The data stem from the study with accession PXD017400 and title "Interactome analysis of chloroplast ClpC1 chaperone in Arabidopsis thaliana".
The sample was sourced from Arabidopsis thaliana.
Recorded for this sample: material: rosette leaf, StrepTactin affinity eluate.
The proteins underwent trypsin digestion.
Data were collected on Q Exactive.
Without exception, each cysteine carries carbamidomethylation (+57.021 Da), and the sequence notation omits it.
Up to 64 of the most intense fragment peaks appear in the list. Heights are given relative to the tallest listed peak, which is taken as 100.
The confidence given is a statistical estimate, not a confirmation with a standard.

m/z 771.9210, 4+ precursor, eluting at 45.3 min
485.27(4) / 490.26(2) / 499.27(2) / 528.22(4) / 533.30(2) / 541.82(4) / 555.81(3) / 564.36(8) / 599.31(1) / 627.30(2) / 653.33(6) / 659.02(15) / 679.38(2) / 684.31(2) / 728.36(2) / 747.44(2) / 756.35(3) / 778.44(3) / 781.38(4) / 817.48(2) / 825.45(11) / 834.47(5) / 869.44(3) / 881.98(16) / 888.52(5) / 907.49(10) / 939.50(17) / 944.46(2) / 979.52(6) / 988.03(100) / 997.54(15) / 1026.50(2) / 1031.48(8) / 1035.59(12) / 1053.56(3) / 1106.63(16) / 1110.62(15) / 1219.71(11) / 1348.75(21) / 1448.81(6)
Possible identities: {"KKFETLSYLPDLSDVELAKEVDYLLR": "secure"}
Mods: none
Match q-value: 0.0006
Marked peaks:
490.26: b8-H2O^2
499.27: b8^2
533.30: b4
555.81: b9^2
564.36: y4
627.30: internal-PDLSDV
653.33: b11-NH3^2
659.02: y17^3
679.38: y5
747.44: b6
778.44: y6
825.45: y14^2
834.47: b7
881.98: y15^2
907.49: y7
939.50: y16^2
979.52: b8-H2O
988.03: y17^2
997.54: b8
1035.59: y8
1106.63: y9
1110.62: b9
1219.71: y10
1348.75: y11